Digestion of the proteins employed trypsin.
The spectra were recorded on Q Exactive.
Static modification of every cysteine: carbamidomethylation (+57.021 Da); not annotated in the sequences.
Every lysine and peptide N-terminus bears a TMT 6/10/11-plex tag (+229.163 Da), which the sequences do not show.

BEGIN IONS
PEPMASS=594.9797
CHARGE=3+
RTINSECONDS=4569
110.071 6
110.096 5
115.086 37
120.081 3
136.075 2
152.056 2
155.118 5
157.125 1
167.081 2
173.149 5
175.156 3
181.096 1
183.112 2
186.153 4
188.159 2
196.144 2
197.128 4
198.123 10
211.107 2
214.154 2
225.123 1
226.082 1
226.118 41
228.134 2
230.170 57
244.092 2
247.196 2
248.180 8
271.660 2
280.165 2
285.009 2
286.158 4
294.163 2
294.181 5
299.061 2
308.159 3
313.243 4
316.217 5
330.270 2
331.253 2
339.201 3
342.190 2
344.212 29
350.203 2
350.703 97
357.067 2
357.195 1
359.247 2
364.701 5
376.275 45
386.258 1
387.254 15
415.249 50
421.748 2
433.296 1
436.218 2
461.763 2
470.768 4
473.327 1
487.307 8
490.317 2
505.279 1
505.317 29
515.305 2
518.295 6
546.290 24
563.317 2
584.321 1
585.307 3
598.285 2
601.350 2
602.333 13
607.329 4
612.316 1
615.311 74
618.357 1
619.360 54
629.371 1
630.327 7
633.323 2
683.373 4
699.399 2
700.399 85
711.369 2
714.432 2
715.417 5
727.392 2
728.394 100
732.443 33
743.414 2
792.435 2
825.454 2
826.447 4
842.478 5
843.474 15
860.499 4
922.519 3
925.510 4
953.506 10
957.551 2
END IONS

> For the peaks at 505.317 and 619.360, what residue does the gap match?
That is a gap of 114.043, so it matches asparagine (N) (residue mass 114.043).

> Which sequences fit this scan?
#1 NAMS[+79.9663]LPQLNEK: 99%

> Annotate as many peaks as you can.
internal PQ-CO (198.123), internal NE-H2O (226.082), internal PQ (226.118), internal LN (228.134), tag ion (230.170), internal NE (244.092), a(1) (316.217), internal LPQ (339.201), b(1) (344.212), y(1)-NH3 (359.247), y(1) (376.275), a(2) (387.254), b(2) (415.249), y(5)-H2O²⁺ (421.748), y(6)-NH3²⁺ (470.768), y(2)-H2O (487.307), y(2) (505.317), a(3) (518.295), b(3) (546.290), y(3)-H2O (601.350), y(3)-NH3 (602.333), b(4)-H3PO4 (615.311), y(3) (619.360), y(4)-H2O (714.432), y(4)-NH3 (715.417), b(5)-H3PO4 (728.394), y(4) (732.443), b(6)-H3PO4 (825.454), y(5)-NH3 (843.474), y(5) (860.499), b(7)-H3PO4 (953.506), y(6) (957.551)